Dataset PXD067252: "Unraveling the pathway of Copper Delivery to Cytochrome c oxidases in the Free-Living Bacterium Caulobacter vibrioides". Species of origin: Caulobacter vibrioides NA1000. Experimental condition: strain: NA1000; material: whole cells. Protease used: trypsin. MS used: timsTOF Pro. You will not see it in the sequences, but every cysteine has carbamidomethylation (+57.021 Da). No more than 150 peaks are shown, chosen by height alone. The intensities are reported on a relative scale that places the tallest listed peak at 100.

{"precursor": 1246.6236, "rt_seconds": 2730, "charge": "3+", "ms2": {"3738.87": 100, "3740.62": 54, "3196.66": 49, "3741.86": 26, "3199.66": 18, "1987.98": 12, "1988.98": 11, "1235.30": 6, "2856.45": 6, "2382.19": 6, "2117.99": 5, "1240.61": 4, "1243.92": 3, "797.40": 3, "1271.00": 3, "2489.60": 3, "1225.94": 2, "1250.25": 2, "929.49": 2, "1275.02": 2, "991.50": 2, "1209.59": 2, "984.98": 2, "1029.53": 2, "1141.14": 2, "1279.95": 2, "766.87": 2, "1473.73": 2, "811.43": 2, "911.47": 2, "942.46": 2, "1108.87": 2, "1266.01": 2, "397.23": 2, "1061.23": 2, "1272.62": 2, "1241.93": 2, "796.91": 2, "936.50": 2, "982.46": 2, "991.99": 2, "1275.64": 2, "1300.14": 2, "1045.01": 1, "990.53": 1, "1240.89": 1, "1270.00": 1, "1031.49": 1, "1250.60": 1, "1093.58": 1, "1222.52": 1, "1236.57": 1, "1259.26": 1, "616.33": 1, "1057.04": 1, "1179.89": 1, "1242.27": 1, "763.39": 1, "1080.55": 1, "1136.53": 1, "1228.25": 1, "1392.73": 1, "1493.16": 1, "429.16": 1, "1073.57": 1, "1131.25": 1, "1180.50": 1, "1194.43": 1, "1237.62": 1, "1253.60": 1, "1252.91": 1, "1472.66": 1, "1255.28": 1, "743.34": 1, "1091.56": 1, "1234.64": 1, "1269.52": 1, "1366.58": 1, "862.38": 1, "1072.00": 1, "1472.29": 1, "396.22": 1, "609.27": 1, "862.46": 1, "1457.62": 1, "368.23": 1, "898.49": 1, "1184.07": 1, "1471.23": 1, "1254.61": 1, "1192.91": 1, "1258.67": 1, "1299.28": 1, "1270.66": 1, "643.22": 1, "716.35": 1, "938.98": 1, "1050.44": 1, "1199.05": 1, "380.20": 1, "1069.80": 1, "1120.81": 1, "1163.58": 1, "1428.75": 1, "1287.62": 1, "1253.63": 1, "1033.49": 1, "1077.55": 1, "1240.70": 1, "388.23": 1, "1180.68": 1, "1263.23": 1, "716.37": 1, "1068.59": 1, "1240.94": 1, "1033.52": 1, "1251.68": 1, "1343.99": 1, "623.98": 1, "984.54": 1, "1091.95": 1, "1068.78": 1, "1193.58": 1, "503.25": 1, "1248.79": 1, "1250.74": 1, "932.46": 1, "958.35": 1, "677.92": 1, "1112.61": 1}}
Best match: MDTPGIQIKPLPTLDGPPDNEQEINQVFFDNVR (prob. 0.60)
Observed mass: 3736.849 Da
Peak annotations: 388.23 [y(3)], 503.25 [y(4)], 797.40 [y(6)], 982.46 [y(16)++], 2117.99 [y(18)], 743.34 [b(7)], 936.50 [b(18)++], 1471.23 [b(27)++], 1234.64 [y(10)-NH3], 1240.61 [p-H2O+++], 1240.94 [p-H2O+++ 13C]